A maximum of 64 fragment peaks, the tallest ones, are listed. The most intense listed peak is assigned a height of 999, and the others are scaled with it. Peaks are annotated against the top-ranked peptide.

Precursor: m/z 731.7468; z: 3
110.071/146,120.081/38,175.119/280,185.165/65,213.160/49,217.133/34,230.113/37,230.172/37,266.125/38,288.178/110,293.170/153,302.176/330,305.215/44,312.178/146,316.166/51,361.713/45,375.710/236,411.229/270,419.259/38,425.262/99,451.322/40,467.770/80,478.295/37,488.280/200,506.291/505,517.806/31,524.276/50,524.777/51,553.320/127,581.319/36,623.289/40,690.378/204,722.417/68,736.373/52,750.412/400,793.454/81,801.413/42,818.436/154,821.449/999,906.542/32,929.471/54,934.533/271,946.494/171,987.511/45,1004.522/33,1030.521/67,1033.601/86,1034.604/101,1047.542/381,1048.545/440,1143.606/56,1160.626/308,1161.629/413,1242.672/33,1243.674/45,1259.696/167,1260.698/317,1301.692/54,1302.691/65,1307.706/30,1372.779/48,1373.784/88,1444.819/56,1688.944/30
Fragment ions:
y1: 175.119
y2: 312.178
y3: 425.262
y4: 553.320
y5: 690.378
y6: 818.436
y7: 946.494
y8: 1047.542
y8^2: 524.276
y9: 1160.626
y10: 1259.696
y11: 1372.779
y12^2: 722.417
b2: 419.259
b3: 506.291
b5: 750.412
b6: 821.449
b7: 934.533
b8: 1033.601
y6-NH3: 801.413
y7-NH3: 929.471
y8-NH3: 1030.521
y9-NH3: 1143.606
y10-NH3: 1242.672
b3-H2O: 488.280
a3: 478.295
a6: 793.454
a7: 906.542
int(IV-CO): 185.165
int(IV): 213.160
int(TQ): 230.113
int(QH): 266.125
int(PFA): 316.166
Imm-H: 110.071
Imm-F: 120.081
intact tag: 305.215
y8^2 isotope: 524.777
b8 isotope: 1034.604
y8 isotope: 1048.545
y9 isotope: 1161.629
y10-NH3 isotope: 1243.674
Peptide candidates:
- [TMTpro]-GGSPFAIVITQQHQIHR (firm)
Modifications: a TMTpro tag on the N-terminus; Formula: C92[13C]7H158N28[15N]2O26; Bond coverage: 14 of 16; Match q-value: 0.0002; From protein: Nuclear receptor coactivator 5 (NCOA5, Q9HCD5); Precursor neutral mass: 2192.219 Da; Order taken from the database: G1-G2, P4-F5

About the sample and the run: In terms of species, the sample is from Homo sapiens. Experimental condition: material: cells. Peptides were generated by digestion with trypsin. Fragmentation was done with HCD.